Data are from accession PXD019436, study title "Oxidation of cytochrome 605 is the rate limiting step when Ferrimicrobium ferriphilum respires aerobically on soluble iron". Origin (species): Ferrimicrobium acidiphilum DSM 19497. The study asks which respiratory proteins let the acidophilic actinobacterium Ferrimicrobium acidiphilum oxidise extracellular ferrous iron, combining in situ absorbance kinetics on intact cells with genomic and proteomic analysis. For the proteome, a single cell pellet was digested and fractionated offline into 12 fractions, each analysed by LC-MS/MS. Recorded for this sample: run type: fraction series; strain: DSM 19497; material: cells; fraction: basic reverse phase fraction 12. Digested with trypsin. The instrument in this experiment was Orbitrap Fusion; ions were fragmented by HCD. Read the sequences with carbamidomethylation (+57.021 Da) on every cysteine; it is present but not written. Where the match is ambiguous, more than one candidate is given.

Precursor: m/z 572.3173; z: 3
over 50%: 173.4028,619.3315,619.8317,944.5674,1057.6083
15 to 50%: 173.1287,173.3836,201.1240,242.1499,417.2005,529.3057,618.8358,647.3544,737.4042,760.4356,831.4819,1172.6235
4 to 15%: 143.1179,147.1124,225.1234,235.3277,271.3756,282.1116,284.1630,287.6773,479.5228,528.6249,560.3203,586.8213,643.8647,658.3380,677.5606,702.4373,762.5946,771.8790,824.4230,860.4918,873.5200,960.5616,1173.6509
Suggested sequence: IQSTLDPSLISLYHK (0.99)
Monoisotopic mass: 1713.9301 Da; Precursor error: -0.0 ppm; Explained intensity: 39%; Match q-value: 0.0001; Order not fixed by the main ion series: I1-Q2, S3-L5, L12-H14
Ion assignments:
* 1057.6083 = y9
* 647.3544 = y5
* 529.3057 = y9^2
* 760.4356 = y6
* 737.4042 = y13^2
* 1172.6235 = y10
* 242.1499 = b2
* 417.2005 = STLD internal
* 824.4230 = b8-H2O
* 658.3380 = b6
* 586.8213 = y10^2
* 873.5200 = y7
* 225.1234 = b2-NH3
* 560.3203 = y4
* 960.5616 = y8
* 147.1124 = y1